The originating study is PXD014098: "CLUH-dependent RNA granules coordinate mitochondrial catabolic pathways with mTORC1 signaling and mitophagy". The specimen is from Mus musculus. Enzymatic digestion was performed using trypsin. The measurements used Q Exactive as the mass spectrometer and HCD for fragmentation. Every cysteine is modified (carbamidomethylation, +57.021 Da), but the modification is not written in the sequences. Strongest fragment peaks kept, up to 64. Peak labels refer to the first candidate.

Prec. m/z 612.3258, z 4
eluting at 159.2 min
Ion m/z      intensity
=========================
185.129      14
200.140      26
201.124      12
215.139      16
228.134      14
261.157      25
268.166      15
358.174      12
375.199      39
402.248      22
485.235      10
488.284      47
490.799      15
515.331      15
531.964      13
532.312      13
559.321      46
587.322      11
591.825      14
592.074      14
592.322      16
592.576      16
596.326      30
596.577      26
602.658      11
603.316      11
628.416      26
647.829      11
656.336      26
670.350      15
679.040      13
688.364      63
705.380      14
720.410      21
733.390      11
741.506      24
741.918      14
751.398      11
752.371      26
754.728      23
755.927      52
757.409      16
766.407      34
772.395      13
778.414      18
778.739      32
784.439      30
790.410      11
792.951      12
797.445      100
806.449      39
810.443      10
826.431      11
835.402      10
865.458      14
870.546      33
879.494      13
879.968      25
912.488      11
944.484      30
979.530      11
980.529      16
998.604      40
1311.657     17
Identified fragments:
261.157	y3+ +GGK
375.199	y4+ +N
488.284	y5+ +L
559.321	y6+ +A
688.364	y7+ +E
835.402	y8+ +M[Oxidation]
754.728	y20+++
778.414	y21+++ +A
185.129	b2+ +LA
720.410	b12++
755.927	b13++ +A
806.449	b14++ +T
879.968	b15++ +M[Oxidation]
944.484	b16++ +E
358.174	y4-NH3+
670.350	y7-H2O+
797.445	b14-H2O++
596.326	precursor-CH4SO++++
200.140	int. LN-CO
228.134	int. LN
596.577	precursor-CH4SO++++ isotope
Likeliest peptide: LADLMERDRLLLATM[Oxidation]EALNGGK (high, 90%)
Modifications: oxidation on M15; Monoisotopic mass: 2445.2720 Da; Matched intensity: 48%; Cleavages seen: 10 of 21; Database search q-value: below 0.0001; Protein match: Aldehyde dehydrogenase 1A1 (Aldh1a1, P24549); Observed mass: 2445.274 Da